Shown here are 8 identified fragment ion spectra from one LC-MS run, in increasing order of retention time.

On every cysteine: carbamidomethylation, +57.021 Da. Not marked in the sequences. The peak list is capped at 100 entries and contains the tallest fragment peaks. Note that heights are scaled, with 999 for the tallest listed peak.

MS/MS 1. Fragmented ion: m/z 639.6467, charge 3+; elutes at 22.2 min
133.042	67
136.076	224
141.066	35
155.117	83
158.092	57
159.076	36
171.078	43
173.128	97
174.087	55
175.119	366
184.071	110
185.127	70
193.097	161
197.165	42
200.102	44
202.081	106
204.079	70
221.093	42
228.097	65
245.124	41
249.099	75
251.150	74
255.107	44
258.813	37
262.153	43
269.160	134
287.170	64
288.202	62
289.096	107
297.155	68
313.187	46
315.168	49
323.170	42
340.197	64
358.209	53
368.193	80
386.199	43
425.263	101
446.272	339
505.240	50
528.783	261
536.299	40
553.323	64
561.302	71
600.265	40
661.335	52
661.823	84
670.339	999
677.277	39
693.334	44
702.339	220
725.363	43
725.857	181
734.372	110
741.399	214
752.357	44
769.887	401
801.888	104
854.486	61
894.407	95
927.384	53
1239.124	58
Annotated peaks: 175.119 (y1 +R); 262.153 (y2 +S); 446.272 (y4 +AL); 561.302 (y5 +D); 702.339 (y12++); 801.888 (y14++ +AQ); 202.081 (b3 +GGS); 315.168 (b4 +L); 386.199 (b5 +A); 158.092 (y1-NH3); 245.124 (y2-NH3); 358.209 (y3-NH3); 670.339 (y12-CH4SO++); 693.334 (y12-H2O++); 769.887 (y14-CH4SO++); 184.071 (b3-H2O); 297.155 (b4-H2O); 368.193 (b5-H2O); 174.087 (a3); 287.170 (a4); 313.187 (internal-LAQ)
Candidate sequences: {"GGSLAQPADRQQM[Oxidation]DALSR": "strong"}
Error: +0.7 ppm; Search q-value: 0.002; Protein match: C-type lectin domain family 11 member A (Clec11a, O88201); Residues: 213-230; Order not shown by the fragments: G1-S3, P7-M13, A15-L16

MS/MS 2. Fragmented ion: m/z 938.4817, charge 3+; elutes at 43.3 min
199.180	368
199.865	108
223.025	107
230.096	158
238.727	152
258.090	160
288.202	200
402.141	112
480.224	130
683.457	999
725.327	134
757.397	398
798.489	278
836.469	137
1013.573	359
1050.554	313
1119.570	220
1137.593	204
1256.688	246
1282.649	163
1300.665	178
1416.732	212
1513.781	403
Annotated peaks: 288.202 (y2 +LR); 683.457 (y6); 798.489 (y7 +D); 1013.573 (y9 +SQ); 1256.688 (y12 +SGV); 1416.732 (y13 +C); 1513.781 (y14 +P); 757.397 (y14++); 836.469 (b8); 1050.554 (b10 +DV); 1137.593 (b11 +S); 1300.665 (b12 +Y); 1119.570 (b11-H2O); 1282.649 (b12-H2O); 199.180 (a2); 230.096 (internal-PC-CO); 258.090 (internal-PC); 480.224 (internal-HQDV)
Candidate sequences: {"LLSVSAHQDVSYPCSGVSQDGPLKLR": "strong"}
Error: +2.0 ppm; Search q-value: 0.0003; Protein match: Collagen type XI alpha 2 chain (Col11a2, A0ABK0M6S3); Residues: 1779-1804; Order not shown by the fragments: L1-Q8, D9-V10, S15-V17, S18-Q19, G21-K24, L25-R26

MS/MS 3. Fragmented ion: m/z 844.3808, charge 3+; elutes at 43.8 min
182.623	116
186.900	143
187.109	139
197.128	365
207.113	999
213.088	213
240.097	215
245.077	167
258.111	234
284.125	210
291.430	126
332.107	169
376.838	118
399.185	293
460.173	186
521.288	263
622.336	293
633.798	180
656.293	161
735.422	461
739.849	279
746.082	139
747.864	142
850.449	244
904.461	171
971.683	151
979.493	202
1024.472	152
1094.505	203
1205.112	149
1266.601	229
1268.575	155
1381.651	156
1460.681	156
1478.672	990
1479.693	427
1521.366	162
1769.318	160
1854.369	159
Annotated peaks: 521.288 (y4); 622.336 (y5 +T); 735.422 (y6 +L); 850.449 (y7 +D); 979.493 (y8 +E); 1094.505 (y9 +D); 1266.601 (y11 +AT); 633.798 (y11++); 1381.651 (y12 +D); 1478.672 (y13 +P); 739.849 (y13++); 1460.681 (y13-H2O); 207.113 (a2); 187.109 (internal-VS); 197.128 (internal-PV); 213.088 (internal-PD); 240.097 (internal-EQ-H2O); 245.077 (internal-DE); 258.111 (internal-EQ); 284.125 (internal-PDA); 332.107 (internal-SDE); 656.293 (internal-PVSDEQ)
Candidate sequences: {"SFPVSDEQYPDATDEDLTSRMK": "strong"}
Error: +1.4 ppm; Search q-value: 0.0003; Protein match: Osteopontin (Spp1, P08721); Residues: 158-179; Order not shown by the fragments: S1-Y9, A12-T13, S19-K22

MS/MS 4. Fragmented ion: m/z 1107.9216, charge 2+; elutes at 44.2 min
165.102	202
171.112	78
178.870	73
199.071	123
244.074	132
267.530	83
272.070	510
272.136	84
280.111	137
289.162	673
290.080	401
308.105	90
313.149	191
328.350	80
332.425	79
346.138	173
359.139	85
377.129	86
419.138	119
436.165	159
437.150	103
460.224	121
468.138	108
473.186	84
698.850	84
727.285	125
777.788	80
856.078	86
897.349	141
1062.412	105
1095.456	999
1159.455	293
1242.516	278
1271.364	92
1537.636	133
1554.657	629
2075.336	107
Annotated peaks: 289.162 (y2 +NR); 727.285 (y5 +YCD); 1159.455 (y9); 290.080 (b2 +EC); 437.150 (b3 +F); 272.136 (y2-NH3); 897.349 (y7-CH4SO); 1095.456 (y9-CH4SO); 1242.516 (y10-CH4SO); 272.070 (b2-H2O); 419.138 (b3-H2O); 313.149 (internal-PTN); 359.139 (internal-CPT); 460.224 (internal-PTNF); 468.138 (internal-CFC); 473.186 (internal-CPTN)
Candidate sequences: {"ECFCPTNFPTSM[Oxidation]YCDNR": "strong"}
Error: +0.5 ppm; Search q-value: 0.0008; Protein match: Osteomodulin (Omd, Q9Z1S7); Residues: 65-81; Order not shown by the fragments: E1-C2, C4-F8, P9-M12, Y13-D15, N16-R17

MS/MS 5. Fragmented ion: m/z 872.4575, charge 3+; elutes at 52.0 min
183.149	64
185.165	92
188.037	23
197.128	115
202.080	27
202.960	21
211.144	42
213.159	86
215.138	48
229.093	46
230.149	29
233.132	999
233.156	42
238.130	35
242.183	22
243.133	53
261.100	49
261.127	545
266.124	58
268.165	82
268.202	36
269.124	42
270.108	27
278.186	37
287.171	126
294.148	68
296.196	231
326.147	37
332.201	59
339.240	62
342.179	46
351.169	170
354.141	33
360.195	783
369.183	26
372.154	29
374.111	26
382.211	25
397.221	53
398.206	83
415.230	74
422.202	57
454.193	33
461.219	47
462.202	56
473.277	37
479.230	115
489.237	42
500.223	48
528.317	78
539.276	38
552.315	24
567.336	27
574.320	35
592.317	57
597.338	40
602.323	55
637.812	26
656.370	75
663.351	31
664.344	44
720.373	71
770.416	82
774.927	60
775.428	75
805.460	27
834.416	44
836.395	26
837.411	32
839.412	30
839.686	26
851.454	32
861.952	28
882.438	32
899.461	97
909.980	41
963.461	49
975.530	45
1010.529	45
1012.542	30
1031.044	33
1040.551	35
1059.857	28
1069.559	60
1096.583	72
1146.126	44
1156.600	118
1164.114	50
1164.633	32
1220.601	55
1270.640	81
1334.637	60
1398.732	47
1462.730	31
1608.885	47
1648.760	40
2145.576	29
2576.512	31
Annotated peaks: 294.148 (y2 +M[Oxidation]K); 351.169 (y3 +G); 479.230 (y4 +Q); 592.317 (y5 +L); 663.351 (y6 +A); 720.373 (y7 +G); 834.416 (y8 +N); 963.461 (y9 +E); 1220.601 (y12 +SGI); 1334.637 (y13 +N); 1462.730 (y14 +K); 261.127 (b2 +M[Oxidation]I); 360.195 (b3 +V); 473.277 (b4 +I); 602.323 (b5 +E); 1040.551 (b10); 770.416 (b15++); 1012.542 (b20++); 230.149 (y2-CH4SO); 287.171 (y3-CH4SO); 415.230 (y4-CH4SO); 461.219 (y4-H2O); 462.202 (y4-NH3); 528.317 (y5-CH4SO); 656.370 (y7-CH4SO); 899.461 (y9-CH4SO); 1069.559 (y11-CH4SO); 1156.600 (y12-CH4SO); 1270.640 (y13-CH4SO); 1398.732 (y14-CH4SO); 197.128 (b2-CH4SO); 296.196 (b3-CH4SO); 342.179 (b3-H2O); 233.132 (a2); 332.201 (a3); 183.149 (internal-PL-CO); 185.165 (internal-IV-CO); 211.144 (internal-PL); 213.159 (internal-IV); 215.138 (internal-IE-CO); 229.093 (internal-GGN); 243.133 (internal-IE); 269.124 (internal-GNP); 326.147 (internal-GGNP); 339.240 (internal-PLK); 372.154 (internal-ENGA); 382.211 (internal-GNPL); 597.338 (internal-PLKNSG)
Candidate sequences: {"M[Oxidation]IVIELGGNPLKNSGIENGALQGM[Oxidation]K": "very strong"}
Error: +1.8 ppm; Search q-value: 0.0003; Protein match: Decorin (Dcn, Q01129); Residues: 171-195; Order not shown by the fragments: M1-I2, L6-P10, S14-G15, M24-K25

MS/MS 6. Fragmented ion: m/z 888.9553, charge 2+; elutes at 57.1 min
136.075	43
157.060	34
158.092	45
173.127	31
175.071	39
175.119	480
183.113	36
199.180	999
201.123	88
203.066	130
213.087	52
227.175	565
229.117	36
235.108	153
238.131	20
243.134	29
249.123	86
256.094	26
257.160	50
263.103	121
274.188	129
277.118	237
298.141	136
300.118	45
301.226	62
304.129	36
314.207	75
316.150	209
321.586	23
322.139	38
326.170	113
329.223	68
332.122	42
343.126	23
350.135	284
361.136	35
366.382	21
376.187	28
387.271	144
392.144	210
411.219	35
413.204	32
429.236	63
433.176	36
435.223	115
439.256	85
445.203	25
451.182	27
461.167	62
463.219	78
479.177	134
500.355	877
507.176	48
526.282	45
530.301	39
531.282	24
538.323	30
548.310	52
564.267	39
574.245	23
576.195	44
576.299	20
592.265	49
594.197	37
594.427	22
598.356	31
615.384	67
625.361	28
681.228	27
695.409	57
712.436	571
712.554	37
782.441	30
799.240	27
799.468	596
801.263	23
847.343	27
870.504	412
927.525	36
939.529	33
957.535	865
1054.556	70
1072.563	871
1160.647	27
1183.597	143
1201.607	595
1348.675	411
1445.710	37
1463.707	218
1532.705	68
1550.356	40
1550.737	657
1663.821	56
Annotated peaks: 175.119 (y1 +R); 274.188 (y2 +V); 387.271 (y3 +L); 500.355 (y4 +L); 615.384 (y5 +D); 712.436 (y6 +P); 799.468 (y7 +S); 870.504 (y8 +A); 957.535 (y9 +S); 1072.563 (y10 +D); 1201.607 (y11 +E); 1348.675 (y12 +F); 1463.707 (y13 +D); 1550.737 (y14 +S); 1663.821 (y15 +L); 227.175 (b2 +IL); 314.207 (b3 +S); 429.236 (b4 +D); 576.299 (b5 +F); 158.092 (y1-NH3); 257.160 (y2-NH3); 598.356 (y5-NH3); 695.409 (y6-NH3); 782.441 (y7-NH3); 939.529 (y9-H2O); 1054.556 (y10-H2O); 1183.597 (y11-H2O); 411.219 (b4-H2O); 199.180 (a2); 548.310 (a5); 173.127 (internal-LS-CO); 175.071 (internal-SD-CO); 183.113 (internal-LS-H2O); 201.123 (internal-LS); 203.066 (internal-SD); 213.087 (internal-PD); 229.117 (internal-DL); 235.108 (internal-DF-CO); 249.123 (internal-FE-CO); 263.103 (internal-DF); 277.118 (internal-FE); 298.141 (internal-LSD-H2O); 300.118 (internal-SPD); 316.150 (internal-LSD); 326.170 (internal-PDL); 332.122 (internal-SDF-H2O); 350.135 (internal-SDF); 361.136 (internal-DSAS); 392.144 (internal-DFE); 413.204 (internal-SPDL); 439.256 (internal-PDLL); 463.219 (internal-LSDF); 479.177 (internal-SDFE); 507.176 (internal-DFED); 538.323 (internal-PDLLV)
Candidate sequences: {"ILSDFEDSASPDLLVR": "very strong"}
Error: +1.1 ppm; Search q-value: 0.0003; Protein match: Matrix extracellular phosphoglycoprotein (Mepe, Q9ES02); Residues: 154-169; Order not shown by the fragments: none

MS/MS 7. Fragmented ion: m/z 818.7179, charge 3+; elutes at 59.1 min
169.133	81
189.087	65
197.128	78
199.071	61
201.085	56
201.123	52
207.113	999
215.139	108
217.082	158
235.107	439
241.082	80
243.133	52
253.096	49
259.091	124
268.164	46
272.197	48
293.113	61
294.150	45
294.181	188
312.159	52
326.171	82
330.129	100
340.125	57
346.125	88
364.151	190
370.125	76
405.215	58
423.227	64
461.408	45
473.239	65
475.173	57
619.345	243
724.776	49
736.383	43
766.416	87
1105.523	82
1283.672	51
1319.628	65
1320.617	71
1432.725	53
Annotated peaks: 294.181 (y2 +FK); 423.227 (y3 +E); 619.345 (y5 +PV); 766.416 (y6 +F); 1105.523 (y9 +SDH); 1319.628 (y11 +DV); 1432.725 (y12 +L); 235.107 (b2 +AY); 364.151 (b3 +E); 405.215 (y3-H2O); 207.113 (a2); 169.133 (internal-PV-CO); 189.087 (internal-SE-CO); 197.128 (internal-PV); 199.071 (internal-SE-H2O); 201.123 (internal-LS); 215.139 (internal-EL-CO); 217.082 (internal-SE); 241.082 (internal-EE-H2O); 243.133 (internal-EL); 259.091 (internal-EE); 293.113 (internal-YE); 326.171 (internal-PVE); 330.129 (internal-EEA); 340.125 (internal-SDH); 346.125 (internal-SEE); 473.239 (internal-FPVE)
Candidate sequences: {"AYELSEEEALDVSDHFPVEFK": "strong"}
Error: +1.8 ppm; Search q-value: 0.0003; Protein match: Deoxyribonuclease gamma (Dnase1l3, O89107); Residues: 265-285; Order not shown by the fragments: A1-Y2, L4-A9, D11-V12, S13-H15, P17-V18, F20-K21

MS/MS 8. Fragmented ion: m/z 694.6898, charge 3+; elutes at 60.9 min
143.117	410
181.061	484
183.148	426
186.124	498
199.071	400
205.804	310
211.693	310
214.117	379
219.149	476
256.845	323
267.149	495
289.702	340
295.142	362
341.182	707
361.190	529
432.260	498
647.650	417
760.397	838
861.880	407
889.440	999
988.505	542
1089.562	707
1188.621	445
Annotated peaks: 432.260 (y3 +REK); 760.397 (y7); 889.440 (y8 +E); 988.505 (y9 +V); 1089.562 (y10 +T); 1188.621 (y11 +V); 199.071 (b2-H2O); 361.190 (internal-NVF)
Candidate sequences: {"ESGINVFFVTVEGAAEREK": "strong"}
Error: +2.2 ppm; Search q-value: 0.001; Protein match: Vitrin (Vit, A0A8I5ZT33); Residues: 392-410; Order not shown by the fragments: E1-F8, G13-E16, R17-K19

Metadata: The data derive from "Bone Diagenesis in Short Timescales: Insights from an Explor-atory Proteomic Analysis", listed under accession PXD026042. This sample is of Rattus rattus origin. Exploratory bottom-up proteomics of rat limb bones to see how post-mortem conditions affect bone protein decay over short forensic timescales. Whole carcasses and excised fleshed limbs were exposed on a plastic surface, and defleshed bones were buried in soil. Samples were retrieved at intervals over 28 weeks, with 0-week controls. Sample details: material: limb bone; extract: acid-insoluble guanidine hydrochloride extract. The protease used was trypsin. Tandem mass spectra were obtained on Q Exactive HF.